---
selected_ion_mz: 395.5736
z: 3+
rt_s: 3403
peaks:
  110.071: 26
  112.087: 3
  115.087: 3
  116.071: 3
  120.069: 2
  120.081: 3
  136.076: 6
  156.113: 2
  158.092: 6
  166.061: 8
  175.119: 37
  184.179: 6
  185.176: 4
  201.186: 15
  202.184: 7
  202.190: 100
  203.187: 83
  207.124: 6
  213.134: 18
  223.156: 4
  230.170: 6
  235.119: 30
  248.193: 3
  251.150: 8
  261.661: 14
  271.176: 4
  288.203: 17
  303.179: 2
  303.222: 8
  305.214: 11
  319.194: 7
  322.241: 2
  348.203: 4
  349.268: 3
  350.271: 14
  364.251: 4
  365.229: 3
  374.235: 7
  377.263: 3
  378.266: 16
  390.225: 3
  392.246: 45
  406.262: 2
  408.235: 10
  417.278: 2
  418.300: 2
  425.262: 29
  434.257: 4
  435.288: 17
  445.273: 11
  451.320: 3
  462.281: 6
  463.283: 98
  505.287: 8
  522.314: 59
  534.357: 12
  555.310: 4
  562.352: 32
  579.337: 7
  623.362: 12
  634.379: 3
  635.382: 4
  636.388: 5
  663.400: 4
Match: (tmtpro)-SAVTPHLR
Probability: 0.99
Alternatives: none
Formula: C46[13C]7H90N14[15N]2O14
Monoisotopic mass: 1183.6998 Da
Intensity explained: 60%
Bonds covered: 7 of 7
Species: Homo sapiens
Precursor neutral mass: 1183.699 Da
Termini: one end was not made by the enzyme
Fragment ions: H immonium at 110.071, R-NH3 immonium at 112.087, y1-NH3+ at 158.092, y1+ at 175.119, internal PH-CO at 207.124, y3++ at 213.134, internal HL-CO at 223.156, internal PH at 235.119, internal HL at 251.150, y4++ at 261.661, y2-NH3+ at 271.176, y2+ at 288.203, y5-H2O++ at 303.179, tag ion at 305.214, internal PHL at 348.203, a1+ at 364.251, b1+ at 392.246, y3-NH3+ at 408.235, y3+ at 425.262, a2+ at 435.288, b2-H2O+ at 445.273, b2+ at 463.283, y4-NH3+ at 505.287, y4+ at 522.314, a3+ at 534.357, b3+ at 562.352, y5+ at 623.362, b4+ at 663.400

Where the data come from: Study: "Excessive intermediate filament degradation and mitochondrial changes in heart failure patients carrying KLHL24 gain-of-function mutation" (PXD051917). Sample from Homo sapiens. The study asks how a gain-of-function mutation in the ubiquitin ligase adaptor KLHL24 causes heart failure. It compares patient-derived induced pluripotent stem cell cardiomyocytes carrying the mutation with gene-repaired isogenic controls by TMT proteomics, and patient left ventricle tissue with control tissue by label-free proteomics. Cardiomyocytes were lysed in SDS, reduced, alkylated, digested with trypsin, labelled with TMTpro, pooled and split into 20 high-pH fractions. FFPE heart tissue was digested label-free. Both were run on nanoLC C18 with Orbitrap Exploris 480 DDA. Proteolytic enzyme: trypsin. Instrument = Orbitrap Exploris 480; fragmentation = HCD.